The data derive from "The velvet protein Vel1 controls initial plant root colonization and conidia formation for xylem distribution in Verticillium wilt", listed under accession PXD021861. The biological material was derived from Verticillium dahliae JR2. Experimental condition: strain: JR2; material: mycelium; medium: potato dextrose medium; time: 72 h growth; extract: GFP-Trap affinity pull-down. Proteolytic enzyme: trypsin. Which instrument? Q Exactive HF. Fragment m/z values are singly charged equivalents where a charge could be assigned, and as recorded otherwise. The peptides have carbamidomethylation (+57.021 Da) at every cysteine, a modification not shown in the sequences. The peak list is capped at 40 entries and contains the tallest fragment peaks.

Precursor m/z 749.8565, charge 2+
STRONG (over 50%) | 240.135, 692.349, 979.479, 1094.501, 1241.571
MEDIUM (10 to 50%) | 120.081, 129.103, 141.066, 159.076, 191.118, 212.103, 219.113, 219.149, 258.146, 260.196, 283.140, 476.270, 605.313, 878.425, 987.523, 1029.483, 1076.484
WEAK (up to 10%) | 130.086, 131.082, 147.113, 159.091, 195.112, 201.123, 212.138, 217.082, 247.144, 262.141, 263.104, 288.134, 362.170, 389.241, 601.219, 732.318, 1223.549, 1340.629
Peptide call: GTVFDTWSESELK
Confidence in the match: confident
Modifications: none
Formula: C67H99N15O24
Backbone bonds with an ion: 11 of 12
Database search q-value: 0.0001
Fragment annotation: y10 at 1241.571 | b3-H2O at 240.135 | y9 at 1094.501 | y8 at 979.479 | y6 at 692.349 | F immonium at 120.081 | y7 at 878.425 | y4 at 476.270 | b3 at 258.146 | y1-H2O at 129.103 | internal-VF-CO at 219.149 | y9-H2O at 1076.484 | y2 at 260.196 | y5 at 605.313 | b2-H2O at 141.066 | b2 at 159.076 | internal-DT at 217.082 | internal-VFD at 362.170 | y1 at 147.113 | W immonium at 159.091 | internal-TV at 201.123 | internal-FD at 263.104 | internal-TW at 288.134 | a2 at 131.082 | y11 at 1340.629 | y10-H2O at 1223.549 | y1-NH3 at 130.086 | internal-VF at 247.144 | y3 at 389.241